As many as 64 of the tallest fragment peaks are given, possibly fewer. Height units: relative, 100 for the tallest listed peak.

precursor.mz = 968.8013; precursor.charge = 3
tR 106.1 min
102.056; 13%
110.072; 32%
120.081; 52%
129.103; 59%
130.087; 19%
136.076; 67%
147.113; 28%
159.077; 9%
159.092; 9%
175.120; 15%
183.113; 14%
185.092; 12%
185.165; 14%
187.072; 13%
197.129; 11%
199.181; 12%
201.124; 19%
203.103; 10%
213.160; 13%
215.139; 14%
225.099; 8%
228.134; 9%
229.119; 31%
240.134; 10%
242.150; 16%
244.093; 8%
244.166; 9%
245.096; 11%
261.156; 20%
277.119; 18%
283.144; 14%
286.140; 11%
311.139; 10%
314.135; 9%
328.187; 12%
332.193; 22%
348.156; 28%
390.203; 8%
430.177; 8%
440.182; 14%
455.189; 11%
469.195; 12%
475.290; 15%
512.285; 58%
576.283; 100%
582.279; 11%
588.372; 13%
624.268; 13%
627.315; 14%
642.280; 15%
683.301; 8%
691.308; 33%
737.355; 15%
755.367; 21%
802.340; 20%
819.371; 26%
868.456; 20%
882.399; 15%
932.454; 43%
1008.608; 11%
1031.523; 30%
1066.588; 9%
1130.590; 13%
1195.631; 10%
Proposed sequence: TTYFEIFTAGAGTGEVEVVIQDPM(ox)GQK
Certainty: strong, 90%
Modified residues: oxidation on M24; Molecular formula: C129H198N30O44S; Theoretical neutral mass: 2903.3899 Da; Error: -2.7 ppm; Backbone bonds with an ion: 11 of 26; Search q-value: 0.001; Measured neutral mass: 2903.382 Da
Fragment ions:
102.056; 13% [Imm-E]
110.072; 32% [unknown]
120.081; 52% [Imm-F]
129.103; 59% [y1-H2O+]
130.087; 19% [y1-NH3+]
136.076; 67% [Imm-Y]
147.113; 28% [y1+]
159.077; 9% [internal-GT]
159.092; 9% [unknown]
175.120; 15% [unknown]
183.113; 14% [unknown]
185.092; 12% [b2-H2O+]
185.165; 14% [internal-VI-CO]
187.072; 13% [internal-GE]
197.129; 11% [unknown]
199.181; 12% [unknown]
201.124; 19% [internal-EV-CO]
203.103; 10% [b2+]
213.160; 13% [internal-VI]
215.139; 14% [unknown]
225.099; 8% [unknown]
228.134; 9% [unknown]
229.119; 31% [internal-EV]
240.134; 10% [unknown]
242.150; 16% [internal-IQ]
244.093; 8% [internal-QD]
244.166; 9% [unknown]
245.096; 11% [internal-PM(ox)]
261.156; 20% [unknown]
277.119; 18% [internal-FE]
283.144; 14% [internal-YF-CO]
286.140; 11% [internal-GEV]
311.139; 10% [internal-YF]
314.135; 9% [unknown]
328.187; 12% [internal-VEV]
332.193; 22% [y3+]
348.156; 28% [b3-H2O+]
390.203; 8% [internal-FEI]
430.177; 8% [internal-PM(ox)GQ]
440.182; 14% [internal-YFE]
455.189; 11% [unknown]
469.195; 12% [unknown]
475.290; 15% [unknown]
512.285; 58% [y5-CH4SO+]
576.283; 100% [y5+]
582.279; 11% [unknown]
588.372; 13% [unknown]
624.268; 13% [b5-H2O+]
627.315; 14% [y6-CH4SO+]
642.280; 15% [b5+]
683.301; 8% [unknown]
691.308; 33% [y6+]
737.355; 15% [b6-H2O+]
755.367; 21% [b6+]
802.340; 20% [y7-NH3+]
819.371; 26% [y7+]
868.456; 20% [y8-CH4SO+]
882.399; 15% [unknown]
932.454; 43% [y8+]
1008.608; 11% [unknown]
1031.523; 30% [y9+]
1066.588; 9% [y10-CH4SO+]
1130.590; 13% [y10+]
1195.631; 10% [y11-CH4SO+]

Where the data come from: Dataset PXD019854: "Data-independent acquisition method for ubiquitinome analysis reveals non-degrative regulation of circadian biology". Origin (species): Homo sapiens. The sample: strain: U2OS; material: cells; treatment: MG132 (proteasome inhibitor); dose: 10 µM; time: 4 h; medium: DMEM with 10% fetal bovine serum; extract: diGly (K-ε-GG) antibody enrichment; fraction: pool P1. For digestion, trypsin was used. Instrument: Q Exactive; fragmentation: HCD.